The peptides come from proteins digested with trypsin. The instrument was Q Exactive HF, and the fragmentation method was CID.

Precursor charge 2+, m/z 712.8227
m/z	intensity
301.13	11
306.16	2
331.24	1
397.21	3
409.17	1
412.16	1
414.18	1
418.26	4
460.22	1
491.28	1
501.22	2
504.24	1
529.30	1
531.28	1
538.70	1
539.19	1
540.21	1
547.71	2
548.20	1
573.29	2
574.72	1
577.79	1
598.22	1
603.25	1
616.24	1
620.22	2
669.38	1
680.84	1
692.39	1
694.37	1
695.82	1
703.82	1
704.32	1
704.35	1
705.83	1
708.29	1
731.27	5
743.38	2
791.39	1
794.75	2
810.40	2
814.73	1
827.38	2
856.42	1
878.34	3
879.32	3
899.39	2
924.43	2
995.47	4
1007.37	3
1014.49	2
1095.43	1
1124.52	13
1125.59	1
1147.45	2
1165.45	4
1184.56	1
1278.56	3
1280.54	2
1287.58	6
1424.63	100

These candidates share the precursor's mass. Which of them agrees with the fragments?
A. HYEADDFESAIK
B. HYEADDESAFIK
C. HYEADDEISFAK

Option A.

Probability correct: 0.99
Peak labels:
  331.24 y3+
  418.26 y4+
  694.37 y6+
  924.43 y8+
  995.47 y9+
  1124.52 y10+
  1287.58 y11+
  301.13 b2+
  501.22 b4+
  616.24 b5+
  731.27 b6+
  878.34 b7+
  1007.37 b8+
  547.71 b9++
  1165.45 b10+
  529.30 y5-H2O+
  791.39 y7-H2O+
  412.16 b3-H2O+
  598.22 b5-H2O+
  538.70 b9-H2O++
  1147.45 b10-H2O+
  703.82 prec-H2O++
  704.32 prec-NH3++
  1424.63 prec+